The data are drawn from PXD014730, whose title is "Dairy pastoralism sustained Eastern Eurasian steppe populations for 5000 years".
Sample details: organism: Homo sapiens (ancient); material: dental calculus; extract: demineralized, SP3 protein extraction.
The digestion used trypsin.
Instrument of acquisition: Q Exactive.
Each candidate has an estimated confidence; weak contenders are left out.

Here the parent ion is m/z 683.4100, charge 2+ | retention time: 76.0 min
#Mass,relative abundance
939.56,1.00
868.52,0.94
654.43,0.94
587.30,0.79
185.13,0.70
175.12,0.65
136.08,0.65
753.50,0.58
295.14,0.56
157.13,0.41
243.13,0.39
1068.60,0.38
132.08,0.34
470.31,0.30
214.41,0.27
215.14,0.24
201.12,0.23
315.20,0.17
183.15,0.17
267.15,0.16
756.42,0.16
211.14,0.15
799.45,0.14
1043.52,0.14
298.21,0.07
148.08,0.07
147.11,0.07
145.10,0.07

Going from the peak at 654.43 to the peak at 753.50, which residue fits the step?
Measured gap 99.07 versus residue mass 99.07: a match to valine (V).

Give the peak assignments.
y1 +R	175.12
y4 +PVV	470.31
y6 +AL	654.43
y7 +V	753.50
y8 +D	868.52
y9 +A	939.56
y10 +E	1068.60
b2 +AL	185.13
b3 +L	298.21
a2	157.13
internal LP-CO	183.15
internal LP	211.14
internal LE-CO	215.14
internal LE	243.13

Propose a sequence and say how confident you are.
ALLEADVALPVVR, probability 0.99

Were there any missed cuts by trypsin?
The peptide contains none.

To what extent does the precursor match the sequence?
A theoretical m/z of 683.4087 puts the error at +2.0 ppm.